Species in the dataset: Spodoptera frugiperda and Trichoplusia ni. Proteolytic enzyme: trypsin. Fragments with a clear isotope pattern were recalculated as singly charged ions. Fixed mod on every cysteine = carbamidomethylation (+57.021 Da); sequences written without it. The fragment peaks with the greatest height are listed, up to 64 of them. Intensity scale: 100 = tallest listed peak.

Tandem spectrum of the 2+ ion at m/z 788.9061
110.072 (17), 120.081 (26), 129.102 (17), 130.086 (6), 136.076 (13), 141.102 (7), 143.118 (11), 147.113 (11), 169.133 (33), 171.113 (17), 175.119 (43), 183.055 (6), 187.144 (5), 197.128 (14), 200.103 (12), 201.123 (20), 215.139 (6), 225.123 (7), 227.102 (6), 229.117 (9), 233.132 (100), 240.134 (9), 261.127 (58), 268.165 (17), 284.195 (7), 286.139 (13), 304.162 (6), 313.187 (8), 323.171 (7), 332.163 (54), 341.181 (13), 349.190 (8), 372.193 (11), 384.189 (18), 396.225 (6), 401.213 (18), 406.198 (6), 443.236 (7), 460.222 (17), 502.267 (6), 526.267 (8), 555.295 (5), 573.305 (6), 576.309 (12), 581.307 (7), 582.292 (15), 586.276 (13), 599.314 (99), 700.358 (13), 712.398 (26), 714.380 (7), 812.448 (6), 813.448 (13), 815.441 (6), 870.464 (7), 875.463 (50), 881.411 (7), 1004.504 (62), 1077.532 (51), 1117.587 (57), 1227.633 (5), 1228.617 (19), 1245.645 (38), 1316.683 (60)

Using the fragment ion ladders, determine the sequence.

The neutral mass of the precursor (m/z 788.9061, 2+) is 1575.798 Da.

Start at 19.018 (water plus a proton) and follow the y series from the C-terminus:
y1 175.119: +156.101 = R
y2 304.162: +129.043 = E
y3 401.213: +97.051 = P
y5 599.314: +198.101 = a gap (could be P + T, in either order)
y6 712.398: +113.084 = L/I
y7 875.463: +163.065 = Y
y8 1004.504: +129.041 = E
y9 1117.587: +113.083 = L/I
y10 1245.645: +128.058 = Q
y11 1316.683: +71.038 = A
Gap between the last y ion and the whole peptide (MH+): 260.12 = a gap (could be L/I + M(+15.99), or P + Y, in either order)

b fragments, read from the N-terminus, starting with one proton (1.007):
b2 261.127: +260.120 = a gap (could be L/I + M(+15.99), or P + Y, in either order)
b3 332.163: +71.036 = A
b4 460.222: +128.059 = Q
b5 573.305: +113.083 = L/I

Putting the steps together: [gap 260.120]AQLEYL[gap 198.101]PER. This is not a full sequence. Each L may be isoleucine.

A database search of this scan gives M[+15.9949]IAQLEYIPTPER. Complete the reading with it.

260.120: M[+15.9949]I, 260.119 by calculation
198.101: PT, 198.100 by calculation
Peptide mass: 1575.797 Da (calculated).

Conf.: 99%
Matched peaks: [(136.076, "immonium Y"), (175.119, "y1"), (197.128, "b2-CH4SO"), (200.103, "int. AQ"), (227.102, "int. PE"), (233.132, "a2"), (261.127, "b2"), (268.165, "b3-CH4SO"), (304.162, "y2"), (313.187, "int. IAQ"), (332.163, "b3"), (384.189, "y3-NH3"), (396.225, "b4-CH4SO"), (401.213, "y3"), (406.198, "int. LEY"), (460.222, "b4"), (555.295, "b5-H2O"), (573.305, "b5"), (581.307, "y5-H2O"), (582.292, "y5-NH3"), (599.314, "y5"), (712.398, "y6"), (875.463, "y7"), (1004.504, "y8"), (1117.587, "y9"), (1227.633, "y10-H2O"), (1228.617, "y10-NH3"), (1245.645, "y10"), (1316.683, "y11")]